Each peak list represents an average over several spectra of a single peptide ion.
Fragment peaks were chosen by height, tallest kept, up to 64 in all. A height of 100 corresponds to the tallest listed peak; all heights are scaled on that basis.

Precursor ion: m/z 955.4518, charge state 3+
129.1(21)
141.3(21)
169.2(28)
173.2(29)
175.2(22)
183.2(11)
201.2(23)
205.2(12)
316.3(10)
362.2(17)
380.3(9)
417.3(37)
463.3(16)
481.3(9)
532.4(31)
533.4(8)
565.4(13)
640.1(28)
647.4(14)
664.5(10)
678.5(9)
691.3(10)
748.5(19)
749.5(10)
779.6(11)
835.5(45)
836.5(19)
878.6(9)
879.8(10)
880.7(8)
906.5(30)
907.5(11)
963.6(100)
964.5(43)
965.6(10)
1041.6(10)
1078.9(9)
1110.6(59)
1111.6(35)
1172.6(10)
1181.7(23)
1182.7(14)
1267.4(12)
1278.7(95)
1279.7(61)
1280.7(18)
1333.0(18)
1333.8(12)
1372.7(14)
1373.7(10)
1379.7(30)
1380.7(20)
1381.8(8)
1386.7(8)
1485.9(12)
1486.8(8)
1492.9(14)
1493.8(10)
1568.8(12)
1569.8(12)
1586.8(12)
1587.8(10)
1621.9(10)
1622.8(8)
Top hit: VTMDDFVNALHEITPAFGASTDDLER
Reliability: very high
Alternatives: nothing close
Order not shown by the fragments: V1-T2, D4-F6, V7-H11, L24-E25
Peaks accounted for:
173.2  a_2
175.2  y_1
183.2  b_2-H2O
201.2  b_2
417.3  y_3
532.4  y_4
533.4  y_4 iso1
640.1  y_12++
647.4  y_5
691.3  b_6-H2O
748.5  y_6
749.5  y_6 iso1
835.5  y_7
836.5  y_7 iso1
906.5  y_8
907.5  y_8 iso1
963.6  y_9
964.5  y_9 iso1
1078.9  y_20++
1110.6  y_10
1111.6  y_10 iso1
1181.7  y_11
1182.7  y_11 iso1
1267.4  y_23++
1278.7  y_12
1279.7  y_12 iso1
1333.0  y_24++
1372.7  b_12
1373.7  b_12 iso1
1379.7  y_13
1380.7  y_13 iso1
1485.9  b_13
1486.8  b_13 iso1
1492.9  y_14
1493.8  y_14 iso1
1568.8  b_14-H2O
1569.8  b_14-H2O iso1
1586.8  b_14
1587.8  b_14 iso1
1621.9  y_15
1622.8  y_15 iso1

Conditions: The sample comes from Zea mays. The fragmentation method was HCD. Fragment tolerance: 0.5 m/z.